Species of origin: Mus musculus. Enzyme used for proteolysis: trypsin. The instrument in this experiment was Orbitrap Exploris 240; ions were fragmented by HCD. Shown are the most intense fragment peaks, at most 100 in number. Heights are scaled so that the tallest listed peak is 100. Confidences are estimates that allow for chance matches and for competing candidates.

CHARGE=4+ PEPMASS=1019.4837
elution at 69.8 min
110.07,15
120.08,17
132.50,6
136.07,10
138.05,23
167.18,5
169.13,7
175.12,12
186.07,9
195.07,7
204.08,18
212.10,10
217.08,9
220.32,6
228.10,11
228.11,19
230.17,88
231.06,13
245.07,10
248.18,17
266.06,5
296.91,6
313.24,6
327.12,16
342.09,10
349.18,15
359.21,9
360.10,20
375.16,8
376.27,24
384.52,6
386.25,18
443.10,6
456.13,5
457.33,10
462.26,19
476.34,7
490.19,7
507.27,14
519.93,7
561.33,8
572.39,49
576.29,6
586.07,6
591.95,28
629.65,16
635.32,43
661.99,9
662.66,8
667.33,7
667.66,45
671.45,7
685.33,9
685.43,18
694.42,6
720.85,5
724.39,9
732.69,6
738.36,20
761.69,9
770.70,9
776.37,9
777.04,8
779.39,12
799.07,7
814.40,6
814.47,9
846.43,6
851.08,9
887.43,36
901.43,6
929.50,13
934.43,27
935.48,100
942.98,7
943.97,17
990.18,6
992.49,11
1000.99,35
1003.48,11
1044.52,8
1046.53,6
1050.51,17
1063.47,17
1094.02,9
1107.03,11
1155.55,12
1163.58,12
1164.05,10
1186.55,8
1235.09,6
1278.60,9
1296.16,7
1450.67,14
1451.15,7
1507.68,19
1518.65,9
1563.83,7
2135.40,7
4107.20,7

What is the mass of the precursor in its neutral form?
Take the m/z, subtract 1.00728, multiply what remains by 4, and you get 4073.906 Da.

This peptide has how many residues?
33 residues long.

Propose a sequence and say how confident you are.
[TMT6plex]-GGYQPSDEHK[TMT6plex]TDLNPDNLQGGDDLDPNYVLSSR [99%]

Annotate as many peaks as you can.
- y1, 175.12
- y3, 349.18
- y4, 462.26
- y5, 561.33
- y6, 724.39
- y8, 935.48
- y9, 1050.51
- y10, 1163.58
- y13, 1450.67
- y14, 1507.68
- b3, 507.27
- b4, 635.32
- b7, 934.43
- b8, 1063.47
- b10 2+, 779.39
- b10 3+, 519.93
- b12 2+, 887.43
- b12 3+, 591.95
- b13 2+, 943.97
- b13 3+, 629.65
- b14 2+, 1000.99
- b14 3+, 667.66
- b16 2+, 1107.03
- b16 3+, 738.36
- b17 2+, 1164.05
- b17 3+, 776.37
- b14-NH3 2+, 992.49
- b17-NH3 2+, 1155.55
- NP internal, 212.10
- TD internal, 217.08
- DD internal, 231.06
- DE internal, 245.07
- NPD internal, 327.12
- PNY internal, 375.16
- DPNY internal, 490.19
- immonium H, 110.07
- immonium Y, 136.07
- tag ion, 230.17

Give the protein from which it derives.
Creatine kinase B-type (Ckb, Q04447), residues 98 to 130.

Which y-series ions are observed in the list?
y1, y3, y4, y5, y6, y8, y9, y10, y13 and y14.

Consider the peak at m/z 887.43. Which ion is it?
At m/z 887.43: b12 2+, corresponding to the first 12 residues (GGYQPSDEHKTD), charge 2+.

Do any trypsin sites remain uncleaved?
Yes, 1; the enzyme did not cut after K10.